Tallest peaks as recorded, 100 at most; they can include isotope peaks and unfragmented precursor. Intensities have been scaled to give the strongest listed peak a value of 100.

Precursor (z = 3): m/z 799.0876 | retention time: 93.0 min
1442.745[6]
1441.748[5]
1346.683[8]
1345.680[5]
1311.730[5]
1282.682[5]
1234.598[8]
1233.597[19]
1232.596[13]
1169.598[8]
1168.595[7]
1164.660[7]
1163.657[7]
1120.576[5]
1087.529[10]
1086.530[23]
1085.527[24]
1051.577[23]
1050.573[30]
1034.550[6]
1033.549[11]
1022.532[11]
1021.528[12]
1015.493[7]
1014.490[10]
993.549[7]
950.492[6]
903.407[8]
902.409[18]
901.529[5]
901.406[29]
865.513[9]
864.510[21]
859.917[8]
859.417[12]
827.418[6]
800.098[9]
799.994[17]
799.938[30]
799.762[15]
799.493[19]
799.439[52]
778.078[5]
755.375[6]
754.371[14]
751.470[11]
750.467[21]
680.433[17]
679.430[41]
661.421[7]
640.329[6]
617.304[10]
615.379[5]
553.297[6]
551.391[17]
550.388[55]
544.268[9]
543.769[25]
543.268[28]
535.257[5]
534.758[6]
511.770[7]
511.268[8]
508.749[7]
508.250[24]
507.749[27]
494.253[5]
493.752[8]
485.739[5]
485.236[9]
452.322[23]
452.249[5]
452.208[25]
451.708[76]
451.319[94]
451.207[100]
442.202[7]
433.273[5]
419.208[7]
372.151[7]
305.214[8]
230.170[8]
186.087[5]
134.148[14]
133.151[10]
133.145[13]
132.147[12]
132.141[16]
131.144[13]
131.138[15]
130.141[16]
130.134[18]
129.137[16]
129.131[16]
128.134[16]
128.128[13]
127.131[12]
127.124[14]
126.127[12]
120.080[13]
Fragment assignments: y1 +K(+304.21) (451.319); y2 +V (550.388); y3 +E (679.430); y4 +A (750.467); y5 +N (864.510); y6 +E (993.549); y7 +G (1050.573); y8 +L (1163.657); b1 +(+304.21)-M(+15.99) (452.249); b2 +T (553.297); b3 +S (640.329); b4 +N (754.371); b5 +M(+15.99) (901.406); b6 +L (1014.490); b7 +A (1085.527); b8 +F (1232.596); b9 +L (1345.680); y3-H2O (661.421); y7-NH3 (1033.549); b6-CH4SO (950.492); b7-CH4SO (1021.528); b8-CH4SO (1168.595); int. NA (186.087); int. GENA (372.151); immonium F (120.080); intact tag (305.214); tag reporter (126.127); tag reporter (127.124); tag reporter (127.131); tag reporter (128.128); tag reporter (128.134); tag reporter (129.131); tag reporter (129.137); tag reporter (130.134); tag reporter (130.141); tag reporter (131.138); tag reporter (131.144); tag reporter (132.141); tag reporter (132.147); tag reporter (133.145); tag reporter (133.151); tag reporter (134.148); y2 M+1 (551.391); y3 M+1 (680.433); y4 M+1 (751.470); b4 M+1 (755.375); y5 M+1 (865.513); b5 M+1 (902.409); b5 M+2 (903.407); b6 M+1 (1015.493); b7-CH4SO M+1 (1022.532); y7-NH3 M+1 (1034.550); y7 M+1 (1051.577); b7 M+1 (1086.530); b7 M+2 (1087.529); y8 M+1 (1164.660); b8-CH4SO M+1 (1169.598); b8 M+1 (1233.597); b8 M+2 (1234.598); b9 M+1 (1346.683)
Rank 1: (+304.21)-M(+15.99)TSNM(+15.99)LAFLGENAEVK(+304.21) (prob. 99%)
Modified residues: a TMTpro tag on the N-terminus, oxidation on M1, oxidation on M5 and a TMTpro tag on K16
Calculated mass: 2394.2420 Da
Matched intensity: 59%
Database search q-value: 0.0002
Measured neutral mass: 2394.241 Da

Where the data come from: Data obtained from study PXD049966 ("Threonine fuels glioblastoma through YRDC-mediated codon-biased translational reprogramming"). The sample material stems from Homo sapiens. The proteins underwent trypsin digestion. Mass spectrometer Orbitrap Fusion Lumos, fragmentation HCD.